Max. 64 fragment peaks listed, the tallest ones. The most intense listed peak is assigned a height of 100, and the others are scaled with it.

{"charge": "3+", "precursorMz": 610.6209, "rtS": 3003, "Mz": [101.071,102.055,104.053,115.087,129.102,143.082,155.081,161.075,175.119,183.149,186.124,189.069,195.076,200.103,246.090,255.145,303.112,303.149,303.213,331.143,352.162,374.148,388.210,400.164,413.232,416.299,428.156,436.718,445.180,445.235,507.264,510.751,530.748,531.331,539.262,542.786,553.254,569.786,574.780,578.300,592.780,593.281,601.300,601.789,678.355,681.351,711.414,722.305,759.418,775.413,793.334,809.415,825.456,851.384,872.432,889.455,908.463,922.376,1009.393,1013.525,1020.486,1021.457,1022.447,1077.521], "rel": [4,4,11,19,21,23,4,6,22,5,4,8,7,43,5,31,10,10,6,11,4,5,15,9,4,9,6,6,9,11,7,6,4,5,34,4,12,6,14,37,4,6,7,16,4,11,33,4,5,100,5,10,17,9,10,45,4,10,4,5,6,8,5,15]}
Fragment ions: 175.12 = y_1 +R, 553.25 = y_4 +FC[Carbamidomethyl]A, 681.35 = y_5 +K, 809.42 = y_6 +Q, 908.46 = y_7 +V, 851.38 = y_14(2+), 186.12 = b_2 +KG, 722.31 = b_6, 793.33 = b_7 +A, 922.38 = b_8 +E, 1021.46 = b_9 +V, 1020.49 = y_8-17, 510.75 = y_8-17(2+), 101.07 = Imm-Q, 102.06 = Imm-E
Best match: KGEYDEAEVQKFC[Carbamidomethyl]AR
Conf.: very likely, 90%
PTMs: carbamidomethylation on C13; Molecular formula: C78H120N22O27S; Intensity explained: 15%; Backbone bonds with an ion: 9 of 14; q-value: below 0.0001; Protein match: Glucose-6-phosphate 1-dehydrogenase (zwf1, Q1MLA6); Observed mass: 1828.841 Da; Residues the ladder does not order: E3-E6, F12-A14

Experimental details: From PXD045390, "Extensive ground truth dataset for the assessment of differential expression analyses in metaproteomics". Digestion protease: trypsin. The peptide ions were fragmented by HCD; the mass spectrometer was Orbitrap Exploris 480.